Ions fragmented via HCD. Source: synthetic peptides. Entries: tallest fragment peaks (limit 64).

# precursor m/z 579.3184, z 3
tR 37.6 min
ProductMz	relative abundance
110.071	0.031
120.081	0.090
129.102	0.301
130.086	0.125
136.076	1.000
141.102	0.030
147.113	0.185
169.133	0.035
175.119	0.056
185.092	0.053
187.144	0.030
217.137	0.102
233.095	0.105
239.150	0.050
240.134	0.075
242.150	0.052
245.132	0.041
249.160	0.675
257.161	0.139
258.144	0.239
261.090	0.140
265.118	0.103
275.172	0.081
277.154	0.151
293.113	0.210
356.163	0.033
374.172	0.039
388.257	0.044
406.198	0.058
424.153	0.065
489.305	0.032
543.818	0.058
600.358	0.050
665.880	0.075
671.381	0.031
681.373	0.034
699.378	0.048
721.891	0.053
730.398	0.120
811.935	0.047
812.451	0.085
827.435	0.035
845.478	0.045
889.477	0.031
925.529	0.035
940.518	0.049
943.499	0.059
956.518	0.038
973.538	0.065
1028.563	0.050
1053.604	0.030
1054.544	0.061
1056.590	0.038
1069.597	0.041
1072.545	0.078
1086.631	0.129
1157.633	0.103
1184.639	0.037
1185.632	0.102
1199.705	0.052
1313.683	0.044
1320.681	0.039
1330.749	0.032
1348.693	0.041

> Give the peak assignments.
147.113 = y1 +K; 275.172 = y2 +Q; 388.257 = y3 +L; 489.305 = y4 +T; 845.478 = y7 +REA; 973.538 = y8 +Q; 1086.631 = y9 +L; 543.818 = y9²⁺; 1199.705 = y10 +I; 600.358 = y10²⁺; 1330.749 = y11 +M; 665.880 = y11²⁺; 730.398 = y12²⁺ +E; 811.935 = y13²⁺ +Y; 277.154 = b2 +LY; 406.198 = b3 +E; 1348.693 = b11; 129.102 = y1-H2O; 130.086 = y1-NH3; 257.161 = y2-H2O; 258.144 = y2-NH3; 671.381 = y6-H2O; 956.518 = y8-NH3; 1069.597 = y9-NH3; 721.891 = y12-NH3²⁺; 249.160 = a2; 217.137 = int(MI-CO); 233.095 = int(EM-CO); 242.150 = int(LQ); 245.132 = int(MI); 261.090 = int(EM); 265.118 = int(YE-CO); 293.113 = int(YE); 356.163 = int(EMI-H2O); 374.172 = int(EMI); 424.153 = int(YEM); 136.076 = imm. Y

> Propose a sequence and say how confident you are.
LYEMILQREATLQK
Confidence in the match: 99%

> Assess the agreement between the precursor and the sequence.
Expected m/z 579.3186; deviation -0.3 ppm.

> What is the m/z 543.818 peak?
At m/z 543.818: y9²⁺, corresponding to the last 9 residues (LQREATLQK), charge 2+.